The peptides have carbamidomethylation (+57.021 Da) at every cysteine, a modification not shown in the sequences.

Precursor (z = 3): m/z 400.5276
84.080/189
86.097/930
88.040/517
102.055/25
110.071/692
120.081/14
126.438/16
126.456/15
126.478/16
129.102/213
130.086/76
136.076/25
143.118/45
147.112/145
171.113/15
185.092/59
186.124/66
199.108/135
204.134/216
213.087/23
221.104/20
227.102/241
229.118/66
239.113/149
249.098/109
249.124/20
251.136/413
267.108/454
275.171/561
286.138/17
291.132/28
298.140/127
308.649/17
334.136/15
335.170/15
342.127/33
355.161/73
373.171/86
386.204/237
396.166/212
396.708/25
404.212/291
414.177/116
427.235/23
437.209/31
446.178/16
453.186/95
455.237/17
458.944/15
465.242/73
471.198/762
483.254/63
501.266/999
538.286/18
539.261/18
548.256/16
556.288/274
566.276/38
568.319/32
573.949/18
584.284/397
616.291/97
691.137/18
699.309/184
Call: HEFGLDPEAGK
Match confidence: near certain
Runners-up: none
Modifications: none
Formula: C53H78N14O18
Theoretical neutral mass: 1198.5619 Da
Precursor error: -0.7 ppm
Intensity explained: 94%
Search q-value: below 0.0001
Species: Sordaria macrospora
Stretches of unproven order: H1-E2
Fragment ions: 147.112 y1; 204.134 y2; 275.171 y3; 404.212 y4; 501.266 y5; 251.136 y5^2+; 616.291 y6; 308.649 y6^2+; 267.108 b2; 414.177 b3; 471.198 b4; 584.284 b5; 699.309 b6; 129.102 y1-H2O; 130.086 y1-NH3; 186.124 y2-H2O; 386.204 y4-H2O; 483.254 y5-H2O; 249.098 b2-H2O; 396.166 b3-H2O; 453.186 b4-H2O; 566.276 b5-H2O; 239.113 a2; 556.288 a5; 143.118 internal GL-CO; 171.113 internal GL; 185.092 internal DP-CO; 199.108 internal PE-CO; 213.087 internal DP; 227.102 internal PE; 229.118 internal LD; 286.138 internal GLD; 298.140 internal PEA; 342.127 internal DPE; 355.161 internal PEAG; 84.080 Imm-K-NH3; 86.097 Imm-L/I; 88.040 Imm-D; 102.055 Imm-E; 110.071 Imm-H; 120.081 Imm-F

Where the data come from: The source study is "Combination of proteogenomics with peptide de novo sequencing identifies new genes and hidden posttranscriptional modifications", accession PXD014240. The sample analysed here came from Sordaria macrospora. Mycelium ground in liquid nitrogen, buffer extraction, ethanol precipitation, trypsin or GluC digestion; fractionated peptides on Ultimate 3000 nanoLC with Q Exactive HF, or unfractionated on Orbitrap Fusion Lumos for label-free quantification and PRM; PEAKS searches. Conditions of this sample: strain: R19027 (wild type); genotype: wild type; genome: PRJNA391581; material: mycelium; time: 7 days; medium: BMM liquid medium; method: trypsin digestion, pH 8. The digesting enzyme was trypsin.